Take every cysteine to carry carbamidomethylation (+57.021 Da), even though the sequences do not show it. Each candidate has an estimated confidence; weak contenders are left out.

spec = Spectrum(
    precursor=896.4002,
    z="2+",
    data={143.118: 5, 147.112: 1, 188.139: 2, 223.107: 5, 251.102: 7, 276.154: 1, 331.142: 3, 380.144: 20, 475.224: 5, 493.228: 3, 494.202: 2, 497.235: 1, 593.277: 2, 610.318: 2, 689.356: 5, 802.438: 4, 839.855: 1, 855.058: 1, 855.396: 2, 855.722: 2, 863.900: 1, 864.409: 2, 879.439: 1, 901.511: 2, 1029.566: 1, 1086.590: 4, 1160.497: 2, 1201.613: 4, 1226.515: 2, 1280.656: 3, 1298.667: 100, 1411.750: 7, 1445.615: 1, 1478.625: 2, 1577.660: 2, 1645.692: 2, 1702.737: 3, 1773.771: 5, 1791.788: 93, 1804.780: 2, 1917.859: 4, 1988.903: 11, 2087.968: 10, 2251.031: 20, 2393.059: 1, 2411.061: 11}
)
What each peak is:
- 147.112: y1
- 276.154: y2
- 1577.660: y13
- 839.855: y14^2+
- 475.224: b4
- 1445.615: b12
- 1645.692: b14
- 1791.788: precursor
Ranking:
1. LTEMETMQSQLMAEK with a sodium ion in place of a proton (+21.982 Da) (unlocalised), probability 40%

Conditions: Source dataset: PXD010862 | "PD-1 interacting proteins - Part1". Biological source: Mus musculus. The study identifies proteins interacting with the coinhibitory receptor PD-1 in primary mouse CD4+ effector T cells by affinity purification of endogenously Twin-Strep-tagged PD-1 followed by mass spectrometry. Cells from PD-1-OST knock-in mice and from wild-type control mice were left unstimulated or treated with pervanadate for 2, 5 or 15 min, in three independent biological replicates. Enzyme used for proteolysis: trypsin. Acquired on Orbitrap Fusion Lumos. Charge deconvolution was applied to those fragments whose charge was readable.